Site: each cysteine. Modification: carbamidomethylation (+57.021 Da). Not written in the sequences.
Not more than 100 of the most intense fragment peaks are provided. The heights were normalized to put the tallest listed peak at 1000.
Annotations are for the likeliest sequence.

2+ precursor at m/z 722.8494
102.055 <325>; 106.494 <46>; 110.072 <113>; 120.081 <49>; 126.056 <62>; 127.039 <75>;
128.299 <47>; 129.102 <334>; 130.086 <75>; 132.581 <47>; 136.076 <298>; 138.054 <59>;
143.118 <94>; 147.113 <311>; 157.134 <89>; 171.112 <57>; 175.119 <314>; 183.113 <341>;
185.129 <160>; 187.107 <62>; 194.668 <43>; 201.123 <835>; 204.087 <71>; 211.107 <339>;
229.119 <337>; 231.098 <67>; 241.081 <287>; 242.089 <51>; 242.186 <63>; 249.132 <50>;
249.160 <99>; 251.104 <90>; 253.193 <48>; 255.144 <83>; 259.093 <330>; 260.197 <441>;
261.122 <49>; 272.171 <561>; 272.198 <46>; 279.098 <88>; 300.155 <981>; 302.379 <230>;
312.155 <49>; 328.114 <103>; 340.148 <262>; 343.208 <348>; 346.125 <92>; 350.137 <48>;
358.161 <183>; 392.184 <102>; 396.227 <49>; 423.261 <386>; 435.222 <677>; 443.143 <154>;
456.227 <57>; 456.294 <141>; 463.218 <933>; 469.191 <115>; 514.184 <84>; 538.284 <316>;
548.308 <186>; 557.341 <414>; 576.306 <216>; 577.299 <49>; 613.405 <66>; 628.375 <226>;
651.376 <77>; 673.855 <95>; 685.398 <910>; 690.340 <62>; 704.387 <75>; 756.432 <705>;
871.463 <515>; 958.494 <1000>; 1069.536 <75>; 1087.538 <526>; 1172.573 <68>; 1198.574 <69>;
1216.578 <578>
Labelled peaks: 175.12: y1, 272.17: y2, 343.21: y3, 456.29: y4, 557.34: y5, 628.38: y6, 685.40: y7, 756.43: y8, 871.46: y9, 958.49: y10, 1087.54: y11, 1216.58: y12, 229.12: b2, 358.16: b3, 255.14: y2-NH3, 1069.54: y11-H2O, 1198.57: y12-H2O, 211.11: b2-H2O, 340.15: b3-H2O, 469.19: b4-H2O, 102.06: a1, 201.12: a2, 157.13: int. LA-CO, 185.13: int. LA, 231.10: int. EE-CO, 241.08: int. EE-H2O, 259.09: int. EE, 328.11: int. EES-H2O, 346.13: int. EES, 242.09: int. EE-H2O 13C
Proposed peptide: EVEESDAGATLAPR
Estimated probability: 99%
PTMs: none; Chemical formula: C59H97N17O25; Theoretical neutral mass: 1443.6842 Da; Matched intensity: 55%; Neutral mass: 1443.684 Da; Order taken from the database: E1-V2

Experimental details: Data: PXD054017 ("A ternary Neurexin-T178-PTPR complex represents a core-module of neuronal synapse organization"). Species in the dataset: Mus musculus and Rattus norvegicus. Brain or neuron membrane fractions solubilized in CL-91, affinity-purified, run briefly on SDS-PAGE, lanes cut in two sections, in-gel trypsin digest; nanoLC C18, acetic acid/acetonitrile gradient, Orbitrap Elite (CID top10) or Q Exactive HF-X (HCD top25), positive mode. Experimental condition: material: brain membrane fraction; treatment: none (input membranes); method: Q Exactive HF-X, HCD top25. enzyme=trypsin. Spectra were acquired by HCD fragmentation.